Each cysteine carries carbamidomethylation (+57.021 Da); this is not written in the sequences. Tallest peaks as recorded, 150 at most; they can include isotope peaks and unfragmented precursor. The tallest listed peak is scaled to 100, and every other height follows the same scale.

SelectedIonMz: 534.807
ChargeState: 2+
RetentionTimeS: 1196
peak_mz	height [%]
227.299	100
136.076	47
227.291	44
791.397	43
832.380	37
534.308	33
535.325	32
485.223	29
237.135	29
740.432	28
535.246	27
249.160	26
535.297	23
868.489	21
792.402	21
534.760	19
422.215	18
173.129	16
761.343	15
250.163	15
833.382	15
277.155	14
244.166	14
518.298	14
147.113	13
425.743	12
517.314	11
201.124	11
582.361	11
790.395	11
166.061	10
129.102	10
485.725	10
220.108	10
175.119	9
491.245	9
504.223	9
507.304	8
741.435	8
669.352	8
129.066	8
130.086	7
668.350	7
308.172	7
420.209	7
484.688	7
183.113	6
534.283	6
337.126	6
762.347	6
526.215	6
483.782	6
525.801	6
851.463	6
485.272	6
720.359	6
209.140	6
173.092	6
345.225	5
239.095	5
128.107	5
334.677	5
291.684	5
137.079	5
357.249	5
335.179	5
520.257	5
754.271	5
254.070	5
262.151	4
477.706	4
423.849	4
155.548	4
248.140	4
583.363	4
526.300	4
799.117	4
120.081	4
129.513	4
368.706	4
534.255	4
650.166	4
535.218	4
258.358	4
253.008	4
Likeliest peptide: VTQGTPQLPK [99%]
Modified residues: none; Bond coverage: 7 of 9; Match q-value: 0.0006; Taxon: Homo sapiens; Residues the ladder does not order: G4-T5, P6-Q7
Peak assignments:
mz,ion
129.102,y(1)-H2O
130.086,y(1)-NH3
147.113,y(1)
173.129,a(2)
183.113,b(2)-H2O
201.124,b(2)
244.166,y(2)
291.684,y(5)++
357.249,y(3)
425.743,y(8)-H2O++
485.272,y(9)++
525.801,parent-H2O++
526.300,parent-H2O++ M+1
582.361,y(5)
583.363,y(5) M+1
740.432,y(7)
741.435,y(7) M+1
851.463,y(8)-NH3
868.489,y(8)
Looks chimeric with: YLAEVASGEK [z=2] - b(2) 277.155, y(4) 420.209, y(5) 491.245, y(8) 790.395, b(8) 791.397

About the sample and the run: Sample organism: Homo sapiens. For digestion, trypsin was used. Instrument and fragmentation method: Orbitrap Exploris 480, HCD.